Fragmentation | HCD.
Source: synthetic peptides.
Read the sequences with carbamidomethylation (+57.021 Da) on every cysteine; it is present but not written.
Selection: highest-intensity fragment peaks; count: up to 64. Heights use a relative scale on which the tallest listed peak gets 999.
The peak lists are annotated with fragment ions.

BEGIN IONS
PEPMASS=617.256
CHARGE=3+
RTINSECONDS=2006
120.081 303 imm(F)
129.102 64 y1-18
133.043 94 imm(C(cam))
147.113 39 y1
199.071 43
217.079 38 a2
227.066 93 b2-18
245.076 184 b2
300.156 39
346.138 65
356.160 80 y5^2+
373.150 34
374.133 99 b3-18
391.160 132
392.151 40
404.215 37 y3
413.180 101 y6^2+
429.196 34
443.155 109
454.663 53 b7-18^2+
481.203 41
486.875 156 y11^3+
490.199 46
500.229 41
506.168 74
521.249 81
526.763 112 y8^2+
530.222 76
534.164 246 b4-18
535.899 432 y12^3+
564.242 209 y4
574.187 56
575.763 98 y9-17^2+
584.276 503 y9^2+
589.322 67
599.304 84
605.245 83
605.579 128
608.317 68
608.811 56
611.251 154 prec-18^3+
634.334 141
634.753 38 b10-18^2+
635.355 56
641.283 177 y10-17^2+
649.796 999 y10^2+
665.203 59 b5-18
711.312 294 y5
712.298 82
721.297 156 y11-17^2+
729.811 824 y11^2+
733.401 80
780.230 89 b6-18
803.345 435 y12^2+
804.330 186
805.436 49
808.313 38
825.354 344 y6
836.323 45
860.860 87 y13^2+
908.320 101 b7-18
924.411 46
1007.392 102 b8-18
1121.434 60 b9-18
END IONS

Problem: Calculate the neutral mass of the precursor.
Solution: (m/z − 1.00728) × 3 = 1848.746 Da.

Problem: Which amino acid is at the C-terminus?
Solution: K (lysine).

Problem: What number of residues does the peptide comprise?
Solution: The peptide is 14 residues long.

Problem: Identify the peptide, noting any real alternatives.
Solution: EDFCMDKVNFCQEK
Confidence in the match: very strong